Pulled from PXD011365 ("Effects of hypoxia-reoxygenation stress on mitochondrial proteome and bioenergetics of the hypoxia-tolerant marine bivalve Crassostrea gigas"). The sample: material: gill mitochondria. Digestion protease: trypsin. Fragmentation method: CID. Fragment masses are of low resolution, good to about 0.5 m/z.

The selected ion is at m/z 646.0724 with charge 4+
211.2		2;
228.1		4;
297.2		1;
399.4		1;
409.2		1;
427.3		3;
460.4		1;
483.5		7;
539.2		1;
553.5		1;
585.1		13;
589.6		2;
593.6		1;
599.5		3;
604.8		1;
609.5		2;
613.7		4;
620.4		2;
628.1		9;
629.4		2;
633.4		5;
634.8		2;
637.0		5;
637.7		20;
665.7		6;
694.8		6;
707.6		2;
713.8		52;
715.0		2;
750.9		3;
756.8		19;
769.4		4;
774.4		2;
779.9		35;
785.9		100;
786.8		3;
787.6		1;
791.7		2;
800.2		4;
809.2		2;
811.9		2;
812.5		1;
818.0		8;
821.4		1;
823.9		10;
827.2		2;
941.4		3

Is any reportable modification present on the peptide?
No modifications to list.

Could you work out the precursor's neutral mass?
With 1.00728 as the proton mass, (m/z − 1.00728) × 4 = 2580.260 Da.

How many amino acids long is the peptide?
Residue count: 23.

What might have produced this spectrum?
LNSEGSLPQYFKDHPVYYAGPAK
Est. probability: 98%
Next best: n/a

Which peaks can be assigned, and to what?
785.9 y21+++, 713.8 b18+++ or y19+++, 756.8 y20+++ or b20+++, 823.9 y22+++, 628.1 y16+++, 769.4 y7+, 228.1 b2+, 427.3 b4-NH3+, 809.2 b14++, 211.2 b2-NH3+

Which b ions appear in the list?
b2 and b14.